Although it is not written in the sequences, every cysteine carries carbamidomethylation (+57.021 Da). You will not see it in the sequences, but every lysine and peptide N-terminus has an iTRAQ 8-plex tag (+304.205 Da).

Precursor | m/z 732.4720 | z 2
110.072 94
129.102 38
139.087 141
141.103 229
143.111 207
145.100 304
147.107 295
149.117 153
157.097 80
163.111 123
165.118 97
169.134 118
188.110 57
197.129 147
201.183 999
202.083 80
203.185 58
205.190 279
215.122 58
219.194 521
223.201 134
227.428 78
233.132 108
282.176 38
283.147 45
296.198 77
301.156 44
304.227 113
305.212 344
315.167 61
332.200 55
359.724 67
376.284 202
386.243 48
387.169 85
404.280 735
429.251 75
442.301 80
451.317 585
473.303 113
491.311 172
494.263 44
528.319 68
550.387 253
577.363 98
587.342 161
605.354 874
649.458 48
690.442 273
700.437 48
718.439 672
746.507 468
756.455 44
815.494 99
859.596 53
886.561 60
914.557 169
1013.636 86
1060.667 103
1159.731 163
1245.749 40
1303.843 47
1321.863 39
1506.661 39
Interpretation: VSNLPVVK (prob. 99%)
Modified residues: only the fixed ones | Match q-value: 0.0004 | Protein's organism: Capra hircus | Measured neutral mass: 1462.929 Da | Order not shown by the fragments: none
Peak labels:
110.072 94 unassigned
129.102 38 unassigned
139.087 141 unassigned
141.103 229 unassigned
143.111 207 unassigned
145.100 304 unassigned
147.107 295 unassigned
149.117 153 unassigned
157.097 80 unassigned
163.111 123 unassigned
165.118 97 unassigned
169.134 118 internal PV-CO
188.110 57 unassigned
197.129 147 internal PV
201.183 999 unassigned
202.083 80 internal SN
203.185 58 unassigned
205.190 279 unassigned
215.122 58 unassigned
219.194 521 unassigned
223.201 134 unassigned
227.428 78 unassigned
233.132 108 unassigned
282.176 38 unassigned
283.147 45 unassigned
296.198 77 internal PVV
301.156 44 unassigned
304.227 113 unassigned
305.212 344 tag ion
315.167 61 internal SNL
332.200 55 unassigned
359.724 67 unassigned
376.284 202 a1
386.243 48 unassigned
387.169 85 unassigned
404.280 735 b1
429.251 75 unassigned
442.301 80 unassigned
451.317 585 y1
473.303 113 b2-H2O
491.311 172 b2
494.263 44 unassigned
528.319 68 unassigned
550.387 253 y2
577.363 98 a3
587.342 161 b3-H2O
605.354 874 b3
649.458 48 y3
690.442 273 a4
700.437 48 b4-H2O
718.439 672 b4
746.507 468 y4
756.455 44 unassigned
815.494 99 b5
859.596 53 y5
886.561 60 a6
914.557 169 b6
1013.636 86 b7
1060.667 103 y7
1159.731 163 unassigned
1245.749 40 unassigned
1303.843 47 unassigned
1321.863 39 unassigned
1506.661 39 unassigned

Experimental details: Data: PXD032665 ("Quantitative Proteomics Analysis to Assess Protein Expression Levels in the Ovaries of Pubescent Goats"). Sample organism: Capra hircus. Experimental condition: strain: Anhui white goat; material: ovary; itraq mix: prepubertal and pubertal ovaries. Digested with trypsin. The instrument used was Q Exactive HF.